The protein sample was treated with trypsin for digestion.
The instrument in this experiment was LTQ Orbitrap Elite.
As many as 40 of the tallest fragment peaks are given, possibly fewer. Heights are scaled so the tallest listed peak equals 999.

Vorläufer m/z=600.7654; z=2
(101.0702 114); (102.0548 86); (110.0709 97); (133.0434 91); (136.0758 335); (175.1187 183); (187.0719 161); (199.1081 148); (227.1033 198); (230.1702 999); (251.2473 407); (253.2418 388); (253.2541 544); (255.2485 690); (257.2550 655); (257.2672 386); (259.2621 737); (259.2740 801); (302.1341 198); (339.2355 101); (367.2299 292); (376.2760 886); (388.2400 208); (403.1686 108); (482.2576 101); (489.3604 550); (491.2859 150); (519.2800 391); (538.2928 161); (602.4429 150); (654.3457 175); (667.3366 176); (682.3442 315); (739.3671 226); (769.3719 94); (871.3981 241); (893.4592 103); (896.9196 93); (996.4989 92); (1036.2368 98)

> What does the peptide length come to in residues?
Residues: 9.

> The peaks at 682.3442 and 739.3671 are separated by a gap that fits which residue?
The spacing of 57.0229 matches glycine (G), whose residue mass is 57.0215.

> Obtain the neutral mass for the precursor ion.
By the relation M = (m/z − 1.00728) × 2, M is 1199.516 Da.

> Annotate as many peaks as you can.
302.1341 [y3 +PEG], 388.2400 [b2 +[TMT6plex]-GT], 519.2800 [b3 +M], 682.3442 [b4 +Y], 739.3671 [b5 +G], 187.0719 [y2-H2O], 491.2859 [a3], 654.3457 [a4], 102.0548 [imm. E], 133.0434 [imm. C(cam)], 136.0758 [imm. Y], 230.1702 [tag ion]

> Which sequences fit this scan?
1. [TMT6plex]-GTMYGC[Carbamidomethyl]PEG [99%]

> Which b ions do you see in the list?
b2, b3, b4 and b5.

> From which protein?
Uncharacterized protein (MGAL_10B015329, A0A8B6FEK6), residues 150 to 158.

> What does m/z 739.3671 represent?
m/z 739.3671 is due to b5, that is, the first 5 residues (GTMYG), charge 1+.

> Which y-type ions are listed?
y3.